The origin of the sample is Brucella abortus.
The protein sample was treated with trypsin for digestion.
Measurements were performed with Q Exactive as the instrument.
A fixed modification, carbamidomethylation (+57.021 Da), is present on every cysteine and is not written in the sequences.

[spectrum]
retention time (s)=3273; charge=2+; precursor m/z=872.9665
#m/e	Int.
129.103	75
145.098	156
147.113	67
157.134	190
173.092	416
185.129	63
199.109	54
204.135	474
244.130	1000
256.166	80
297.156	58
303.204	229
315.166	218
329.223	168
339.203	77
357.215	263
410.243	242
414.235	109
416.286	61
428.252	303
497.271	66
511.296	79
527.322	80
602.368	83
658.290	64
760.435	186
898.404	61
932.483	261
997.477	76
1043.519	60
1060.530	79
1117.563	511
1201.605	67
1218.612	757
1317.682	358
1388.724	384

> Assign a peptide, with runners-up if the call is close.
TAAIAVTGQGDGTWLVGK
How sure: 0.99

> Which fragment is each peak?
y1 = 147.113; y2 = 204.135; y3 = 303.204; y4 = 416.286; y5 = 602.368; y7 = 760.435; y9 = 932.483; y11 = 1117.563; y12 = 1218.612; y13 = 1317.682; y14 = 1388.724; b2 = 173.092; b3 = 244.130; b4 = 357.215; b5 = 428.252; b6 = 527.322; y1-H2O = 129.103; y10-NH3 = 1043.519; b4-H2O = 339.203; b5-H2O = 410.243; a2 = 145.098; int AI-CO = 157.134; int AI = 185.129; int AAI = 256.166

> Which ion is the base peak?
What appears at m/z 244.130 is b3, namely the first 3 residues (TAA), charge 1+.

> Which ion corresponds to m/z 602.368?
At m/z 602.368: y5, corresponding to the last 5 residues (WLVGK), charge 1+.